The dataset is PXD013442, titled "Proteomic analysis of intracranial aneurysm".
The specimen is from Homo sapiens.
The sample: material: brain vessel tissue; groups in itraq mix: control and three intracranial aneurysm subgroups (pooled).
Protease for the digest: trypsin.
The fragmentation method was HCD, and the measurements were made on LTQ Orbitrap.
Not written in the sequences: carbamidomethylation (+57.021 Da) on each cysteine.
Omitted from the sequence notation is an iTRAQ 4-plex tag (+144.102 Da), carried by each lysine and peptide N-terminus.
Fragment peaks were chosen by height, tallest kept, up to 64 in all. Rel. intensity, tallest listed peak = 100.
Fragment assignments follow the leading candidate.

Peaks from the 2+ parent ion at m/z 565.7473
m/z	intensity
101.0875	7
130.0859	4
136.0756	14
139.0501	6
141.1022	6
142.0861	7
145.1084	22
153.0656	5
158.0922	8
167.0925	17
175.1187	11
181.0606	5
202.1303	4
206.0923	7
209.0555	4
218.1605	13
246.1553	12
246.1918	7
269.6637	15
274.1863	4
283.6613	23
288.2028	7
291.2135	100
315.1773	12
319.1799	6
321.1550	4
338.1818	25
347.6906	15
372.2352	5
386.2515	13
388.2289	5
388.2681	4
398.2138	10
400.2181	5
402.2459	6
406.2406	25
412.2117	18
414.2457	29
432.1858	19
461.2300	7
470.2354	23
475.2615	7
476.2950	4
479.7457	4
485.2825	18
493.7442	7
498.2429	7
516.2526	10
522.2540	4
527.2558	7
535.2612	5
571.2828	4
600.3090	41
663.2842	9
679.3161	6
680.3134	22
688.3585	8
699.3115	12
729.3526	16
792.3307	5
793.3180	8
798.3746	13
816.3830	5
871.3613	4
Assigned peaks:
175.1187 → y1 +R
338.1818 → y2 +Y
699.3115 → y5 +TME
871.3613 → y7 +GD
432.1858 → b3 +N[+0.9840]GD
793.3180 → b6 +TME
158.0922 → y1-NH3
321.1550 → y2-NH3
136.0756 → imm. Y
145.1084 → cleaved tag
Sequence: N[+0.9840]GDTMEYR - tentative